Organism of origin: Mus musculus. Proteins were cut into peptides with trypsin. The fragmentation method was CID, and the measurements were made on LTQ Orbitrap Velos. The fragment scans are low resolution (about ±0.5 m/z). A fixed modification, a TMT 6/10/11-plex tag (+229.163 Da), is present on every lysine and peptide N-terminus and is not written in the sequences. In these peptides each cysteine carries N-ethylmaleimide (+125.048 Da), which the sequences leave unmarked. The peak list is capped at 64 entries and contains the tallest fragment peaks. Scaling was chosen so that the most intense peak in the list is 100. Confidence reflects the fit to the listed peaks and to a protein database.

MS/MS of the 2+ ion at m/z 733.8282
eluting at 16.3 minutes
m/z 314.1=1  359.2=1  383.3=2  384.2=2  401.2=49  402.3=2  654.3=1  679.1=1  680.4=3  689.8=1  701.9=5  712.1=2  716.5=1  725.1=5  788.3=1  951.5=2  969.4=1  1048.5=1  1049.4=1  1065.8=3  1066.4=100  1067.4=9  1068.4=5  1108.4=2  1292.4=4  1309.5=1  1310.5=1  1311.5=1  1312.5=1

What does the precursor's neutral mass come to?
The calculation (m/z − 1.00728) × 2 returns 1465.642 Da.

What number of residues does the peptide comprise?
Residue count: 9.

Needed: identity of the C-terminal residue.
Arginine, R.

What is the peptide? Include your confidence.
ESNCYDPER
Posterior probability: 0.99
Also possible: none close

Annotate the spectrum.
{"384.2": "y3-NH3", "401.2": "y3", "402.3": "y3 isotope", "788.3": "b4", "1066.4": "b6", "1067.4": "b6 isotope", "1292.4": "b8"}

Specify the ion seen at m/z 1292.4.
Assignment for m/z 1292.4: b8, i.e. the first 8 residues (ESNCYDPE), charge 1+.